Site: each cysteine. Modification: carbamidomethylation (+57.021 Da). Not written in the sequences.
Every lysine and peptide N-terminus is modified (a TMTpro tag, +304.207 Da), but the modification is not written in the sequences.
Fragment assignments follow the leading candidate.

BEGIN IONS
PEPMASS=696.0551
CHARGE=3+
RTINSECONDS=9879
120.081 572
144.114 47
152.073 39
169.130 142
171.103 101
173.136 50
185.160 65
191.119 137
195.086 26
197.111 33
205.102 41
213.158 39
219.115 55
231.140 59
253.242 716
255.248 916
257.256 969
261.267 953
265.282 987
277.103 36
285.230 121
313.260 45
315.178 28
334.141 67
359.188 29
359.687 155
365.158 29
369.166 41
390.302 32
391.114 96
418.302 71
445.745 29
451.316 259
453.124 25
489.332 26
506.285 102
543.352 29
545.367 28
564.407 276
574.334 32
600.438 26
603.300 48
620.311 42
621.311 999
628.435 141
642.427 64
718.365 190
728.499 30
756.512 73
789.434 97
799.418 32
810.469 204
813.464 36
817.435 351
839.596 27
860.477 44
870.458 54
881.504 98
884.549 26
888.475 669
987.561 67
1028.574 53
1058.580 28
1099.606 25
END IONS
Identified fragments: Imm-F = 120.081; internal FAD = 334.141; y1 = 451.316; b2 = 506.285; y2 = 564.407; b3-H2O = 603.300; b3 = 621.311; b4 = 718.365; b5-H2O = 799.418; y4 = 810.469; b5 = 817.435; a6 = 860.477; b6-H2O = 870.458; y5 = 881.504; b6 = 888.475; b7 = 987.561; y6 = 1028.574; b8 = 1058.580; y7 = 1099.606
What it could be:
1. SNDPVAVAFADMLK (99%)
Modifications: only the fixed ones; Molecular formula: C81[13C]14H154N18[15N]4O27S; Precursor mass error: +0.4 ppm; Intensity explained: 38%; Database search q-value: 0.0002; Neutral mass: 2085.143 Da

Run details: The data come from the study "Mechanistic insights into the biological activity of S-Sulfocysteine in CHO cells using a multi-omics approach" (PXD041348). Species of origin: Cricetulus griseus. Experimental condition: run type: fraction series; strain: CHO-K1 GS; material: cells; extract: tryptic peptides, high pH reversed-phase fraction; fraction: fraction 3. The proteins had been digested by trypsin. Measured on timsTOF Pro.